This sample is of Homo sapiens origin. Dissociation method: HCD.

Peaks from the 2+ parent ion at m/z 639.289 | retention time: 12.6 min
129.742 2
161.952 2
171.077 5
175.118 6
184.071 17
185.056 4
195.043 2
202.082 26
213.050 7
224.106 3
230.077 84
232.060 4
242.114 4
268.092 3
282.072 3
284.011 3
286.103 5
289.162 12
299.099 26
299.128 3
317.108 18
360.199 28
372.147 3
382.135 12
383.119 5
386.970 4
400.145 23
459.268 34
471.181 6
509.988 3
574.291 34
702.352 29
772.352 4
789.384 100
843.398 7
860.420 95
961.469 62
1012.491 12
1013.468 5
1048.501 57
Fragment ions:
ion	m/z
y1	175.118
y2	289.162
y3	360.199
y4	459.268
y5	574.291
y6	702.352
y7	789.384
y8	860.420
y9	961.469
y10	1048.501
b2	230.077
b3	317.108
y7-NH3	772.352
y8-NH3	843.398
b2-NH3	213.050
b3-H2O	299.099
b4-H2O	400.145
b5-H2O	471.181
a2	202.082
Proposed peptide: NDSTASQDVANR
ID confidence: near certain
Mods: none
Formula: C48H80N18O23
Backbone bonds with an ion: 10 of 11
Order not shown by the fragments: N1-D2